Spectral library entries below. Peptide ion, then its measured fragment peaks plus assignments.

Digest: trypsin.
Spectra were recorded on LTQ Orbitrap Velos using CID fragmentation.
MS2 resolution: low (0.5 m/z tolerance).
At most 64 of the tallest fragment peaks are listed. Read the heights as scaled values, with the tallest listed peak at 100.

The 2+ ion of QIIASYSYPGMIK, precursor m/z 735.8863
• 1230.76 → 7 = y11 isotope
• 1229.72 → 10 = y11
• 1228.81 → 2
• 1154.83 → 2
• 1117.63 → 6 = y10 isotope
• 1116.63 → 11 = y10
• 1058.72 → 1
• 1057.64 → 1
• 1046.61 → 8 = y9 isotope
• 1045.54 → 15 = y9
• 999.29 → 2
• 985.61 → 2
• 984.62 → 10
• 959.57 → 5 = y8 isotope
• 958.57 → 12 = y8
• 928.70 → 1
• 927.62 → 5
• 926.47 → 3 = b8
• 909.50 → 2
• 908.44 → 3 = b8-H2O
• 892.63 → 2
• 891.55 → 4
• 890.52 → 1
• 827.89 → 2
• 796.50 → 5 = y7 isotope
• 795.47 → 15 = y7
• 763.59 → 1
• 746.49 → 1
• 745.45 → 1
• 727.98 → 9
• 727.16 → 100 = precursor-H2O++
• 721.21 → 1
• 719.12 → 5
• 718.32 → 12
• 709.54 → 3 = y6 isotope
• 708.45 → 9 = y6
• 704.10 → 2
• 702.98 → 2
• 698.95 → 3
• 676.54 → 1
• 672.45 → 1
• 670.61 → 1
• 659.39 → 1
• 658.39 → 3 = b6-H2O
• 651.42 → 3
• 642.42 → 1
• 641.37 → 5
• 615.58 → 4 = y11++
• 558.90 → 1
• 546.32 → 4 = y5 isotope
• 545.32 → 15 = y5
• 513.24 → 1
• 497.33 → 1 = b5-NH3 isotope
• 496.29 → 3 = b5-NH3
• 488.41 → 2
• 478.34 → 3
• 474.38 → 1
• 460.32 → 2
• 426.30 → 2
• 409.25 → 6 = b4-NH3
• 355.27 → 3 = b3
• 338.25 → 3 = b3-NH3
• 337.30 → 1
• 242.14 → 1
Confidence in the match: almost certain

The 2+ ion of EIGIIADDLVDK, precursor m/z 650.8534
• 1059.62 → 5 = y10 isotope
• 1058.54 → 21 = y10
• 1039.56 → 2 = b10
• 1021.46 → 3
• 1009.65 → 2
• 926.62 → 2
• 925.68 → 3
• 896.45 → 2
• 889.52 → 24 = y8 isotope
• 888.48 → 100 = y8
• 850.80 → 3
• 845.49 → 4
• 838.01 → 3
• 827.60 → 4
• 826.55 → 6
• 818.32 → 2
• 816.85 → 2
• 809.33 → 2 = b8-H2O
• 787.61 → 4
• 780.43 → 3
• 776.44 → 9 = y7 isotope
• 775.42 → 56 = y7
• 747.48 → 2
• 732.43 → 2
• 714.52 → 4
• 713.47 → 11
• 704.39 → 14 = y6
• 641.99 → 46 = precursor-H2O++
• 639.48 → 4
• 638.57 → 5
• 634.58 → 2
• 633.37 → 16
• 632.63 → 13
• 629.27 → 3
• 628.40 → 3
• 615.33 → 2
• 606.40 → 2
• 605.31 → 2
• 597.46 → 5 = b6
• 593.39 → 3
• 589.28 → 5 = y5
• 588.34 → 2
• 587.35 → 6
• 579.34 → 5 = b6-H2O
• 569.36 → 3 = a6
• 563.17 → 2
• 536.94 → 2
• 526.36 → 6 = b5
• 509.32 → 2
• 508.27 → 16 = b5-H2O
• 498.37 → 3 = a5
• 480.29 → 4
• 474.28 → 5 = y4
• 456.31 → 4 = y4-H2O
• 435.31 → 2
• 413.25 → 7 = b4
• 395.18 → 20 = b4-H2O
• 385.27 → 4 = a4
• 367.18 → 24
• 300.21 → 2 = b3
• 262.11 → 2 = y2
• 243.16 → 2 = b2
• 225.15 → 3 = b2-H2O
• 215.04 → 3
Confidence in the match: almost certain

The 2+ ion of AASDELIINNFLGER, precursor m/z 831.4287
• 1487.85 → 15 = b14
• 1470.75 → 4 = b14-NH3
• 1302.79 → 6 = b12 isotope
• 1301.68 → 28 = b12
• 1285.69 → 4 = b12-NH3 isotope
• 1284.66 → 10 = b12-NH3
• 1189.67 → 5 = b11 isotope
• 1188.61 → 22 = b11
• 1171.77 → 6
• 1170.75 → 4
• 1156.79 → 6
• 1154.53 → 5
• 1076.74 → 6 = y9 isotope
• 1075.68 → 40 = y9
• 1058.61 → 6 = y9-NH3
• 1043.71 → 13
• 1042.69 → 4 = b10 isotope
• 1041.73 → 9 = b10
• 1040.98 → 4
• 1024.64 → 5 = b10-NH3
• 1009.77 → 5
• 1009.02 → 9
• 1000.92 → 4
• 963.62 → 11 = y8 isotope
• 962.58 → 100 = y8
• 951.70 → 5
• 945.54 → 8 = y8-NH3
• 927.55 → 11 = b9
• 915.64 → 9
• 910.64 → 5 = b9-NH3
• 850.54 → 8 = y7 isotope
• 849.50 → 81 = y7
• 822.64 → 14 = precursor-H2O++
• 819.02 → 5
• 817.82 → 8
• 816.72 → 6
• 815.67 → 8
• 814.44 → 9 = b8 isotope
• 813.50 → 59 = b8
• 810.28 → 18
• 808.92 → 4
• 805.47 → 4
• 802.52 → 13
• 799.85 → 4
• 797.53 → 7
• 795.48 → 9 = b8-H2O
• 787.46 → 4
• 780.45 → 5
• 766.39 → 4
• 759.62 → 12
• 758.70 → 6
• 753.88 → 4
• 735.48 → 22 = y6
• 729.21 → 5
• 701.32 → 5 = b7 isotope
• 700.31 → 52 = b7
• 682.46 → 13 = b7-H2O
• 621.38 → 15 = y5
• 602.45 → 4
• 587.40 → 18 = b6
• 569.11 → 10
• 508.41 → 5
• 474.33 → 12 = y4 or b5
• 361.18 → 20 = y3
Confidence in the match: almost certain

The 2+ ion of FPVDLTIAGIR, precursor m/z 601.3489
• 1055.49 → 8
• 958.59 → 19 = y9 isotope
• 957.61 → 54 = y9
• 859.60 → 29 = y8 isotope
• 858.64 → 81 = y8
• 763.64 → 8
• 744.57 → 11 = y7 isotope
• 743.57 → 33 = y7
• 675.39 → 7
• 631.42 → 15 = y6 isotope
• 630.38 → 52 = y6
• 628.51 → 12
• 592.38 → 78 = precursor-H2O++
• 589.29 → 12
• 586.19 → 11
• 584.18 → 40
• 583.15 → 100
• 580.62 → 8
• 579.79 → 14
• 574.41 → 13
• 573.35 → 9
• 572.37 → 17 = b5
• 571.64 → 9
• 570.51 → 9
• 567.15 → 8
• 566.32 → 7
• 565.35 → 22
• 564.00 → 8
• 561.35 → 8
• 559.47 → 8
• 558.47 → 10
• 557.45 → 12
• 556.39 → 15
• 555.23 → 11
• 552.27 → 8
• 547.28 → 8
• 545.37 → 7
• 544.51 → 12
• 543.28 → 10
• 542.28 → 10
• 541.26 → 12
• 539.39 → 9
• 537.27 → 8
• 530.34 → 10 = y5 isotope
• 529.34 → 22 = y5
• 528.42 → 31
• 527.73 → 79 = y10++
• 526.44 → 8
• 525.24 → 9
• 519.22 → 7
• 511.25 → 9
• 494.26 → 8
• 488.30 → 9
• 487.00 → 10
• 481.25 → 7
• 460.37 → 7 = b4 isotope
• 459.34 → 25 = b4
• 454.35 → 8
• 416.28 → 21 = y4
• 345.20 → 13 = y3
• 344.21 → 9 = b3
• 312.23 → 14
• 245.18 → 9 = b2
• 217.12 → 8 = a2
Confidence in the match: almost certain